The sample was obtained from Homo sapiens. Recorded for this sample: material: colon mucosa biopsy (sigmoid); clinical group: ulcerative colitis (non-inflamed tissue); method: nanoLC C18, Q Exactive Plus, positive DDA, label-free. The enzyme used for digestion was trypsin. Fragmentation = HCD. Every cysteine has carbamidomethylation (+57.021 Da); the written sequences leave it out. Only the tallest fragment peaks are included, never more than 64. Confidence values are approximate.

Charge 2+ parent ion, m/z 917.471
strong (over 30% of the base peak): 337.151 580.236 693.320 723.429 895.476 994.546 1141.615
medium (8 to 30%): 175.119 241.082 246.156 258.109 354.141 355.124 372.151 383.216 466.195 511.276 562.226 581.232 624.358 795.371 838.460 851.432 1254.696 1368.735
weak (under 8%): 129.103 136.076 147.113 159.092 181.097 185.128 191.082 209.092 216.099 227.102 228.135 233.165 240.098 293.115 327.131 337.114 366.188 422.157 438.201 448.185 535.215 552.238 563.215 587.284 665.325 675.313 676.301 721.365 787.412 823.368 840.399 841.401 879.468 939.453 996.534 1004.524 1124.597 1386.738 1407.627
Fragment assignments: 895.476: y8, 693.320: b6, 1141.615: y10, 994.546: y9, 337.151: b3, 580.236: b5, 723.429: y6, 383.216: y3, 372.151: int QEN, 1254.696: y11, 258.109: int QE, 354.141: int QEN-H2O, 511.276: y4, 624.358: y5, 175.119: y1, 246.156: y2, 838.460: y7, 466.195: b4, 562.226: b5-H2O, 1368.735: y12, 209.092: b2, 563.215: b5-NH3, 823.368: b7-NH3, 676.301: b6-NH3, 675.313: b6-H2O, 366.188: y3-NH3, 181.097: a2, 1124.597: y10-NH3, 240.098: int QE-H2O, 841.401: b7 isotope, 665.325: a6, 448.185: b4-H2O, 552.238: a5, 840.399: b7, 939.453: b8, 191.082: b2-H2O, 228.135: int NL, 438.201: a4
Sequences that fit:
  (pyro)-QPQENLFVGDVLQHAR (confident)
Modifications: cyclisation to pyroglutamate on the N-terminus | Molecular formula: C81H124N24O25 | Matched intensity: 87% | Backbone bonds with an ion: 14 of 15 | From protein: UDP-GlcNAc:betaGal beta-1,3-N-acetylglucosaminyltransferase 7 (B3GNT7, Q8NFL0) | Taxon: Homo sapiens | Measured neutral mass: 1832.927 Da